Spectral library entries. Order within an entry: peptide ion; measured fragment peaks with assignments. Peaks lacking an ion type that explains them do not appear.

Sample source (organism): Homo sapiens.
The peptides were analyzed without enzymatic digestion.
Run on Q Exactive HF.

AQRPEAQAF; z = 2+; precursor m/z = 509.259
```text
84.045 = 16 immonium E-H2O
101.072 = 20 immonium Q
120.081 = 72 immonium F
166.087 = 78 y1
237.124 = 29 y2
327.172 = 7 b6²⁺
356.205 = 19 b3
382.689 = 8 b7-NH3²⁺
500.751 = 4 parent-NH3²⁺
582.300 = 33 b5
653.337 = 34 b6
753.404 = 16 a7
764.368 = 4 b7-NH3
781.396 = 100 b7
824.436 = 15 a8
835.406 = 14 b8-NH3
852.430 = 54 b8
```
How sure: 98%